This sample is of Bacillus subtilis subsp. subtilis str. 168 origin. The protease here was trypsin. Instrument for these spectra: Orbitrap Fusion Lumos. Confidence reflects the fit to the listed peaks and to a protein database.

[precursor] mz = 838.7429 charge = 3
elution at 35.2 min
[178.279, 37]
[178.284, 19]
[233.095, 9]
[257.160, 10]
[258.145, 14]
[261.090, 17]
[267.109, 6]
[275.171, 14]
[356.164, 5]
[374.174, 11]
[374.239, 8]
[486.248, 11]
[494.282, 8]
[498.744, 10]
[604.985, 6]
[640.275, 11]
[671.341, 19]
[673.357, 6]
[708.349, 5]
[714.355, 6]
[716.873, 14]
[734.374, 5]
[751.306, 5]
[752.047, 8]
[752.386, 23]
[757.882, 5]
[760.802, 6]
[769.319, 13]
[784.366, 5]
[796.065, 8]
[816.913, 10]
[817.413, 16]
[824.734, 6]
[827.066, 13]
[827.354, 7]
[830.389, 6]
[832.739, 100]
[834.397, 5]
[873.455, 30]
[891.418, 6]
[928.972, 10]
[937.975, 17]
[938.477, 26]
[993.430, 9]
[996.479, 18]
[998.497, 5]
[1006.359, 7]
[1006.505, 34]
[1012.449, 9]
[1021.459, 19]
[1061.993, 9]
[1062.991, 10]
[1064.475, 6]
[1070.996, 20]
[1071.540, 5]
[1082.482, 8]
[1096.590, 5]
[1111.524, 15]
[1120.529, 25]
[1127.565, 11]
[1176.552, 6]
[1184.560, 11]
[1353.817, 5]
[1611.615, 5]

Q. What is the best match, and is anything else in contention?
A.
* EMLEHELEASQTEGTRAEVVQK (99%)

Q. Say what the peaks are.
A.
mz,ion
832.739,prec-H2O(3+)
1006.505,y18(2+)
873.455,y16(2+)
938.477,y17(2+)+i
1120.529,b20(2+)
752.386,y14(2+)
1070.996,b19(2+)
1021.459,b18(2+)
937.975,y17(2+)
261.090,b2
817.413,y15(2+)+i
1111.524,b20-H2O(2+)
275.171,y2
258.145,y2-NH3
716.873,y13(2+)
769.319,b6
640.275,b5
1184.560,b21(2+)
1127.565,y20(2+)
374.174,b3
928.972,y17-H2O(2+)
257.160,y2-H2O
816.913,y15(2+)
1061.993,b19-H2O(2+)
1012.449,b18-H2O(2+)
233.095,a2
993.430,b8-H2O
752.047,y20(3+)
374.239,y3
494.282,y9(2+)
1082.482,b9
714.355,y19(3+)
673.357,y12(2+)
267.109,internal EH
1064.475,b9-H2O
356.164,b3-H2O
751.306,b6-H2O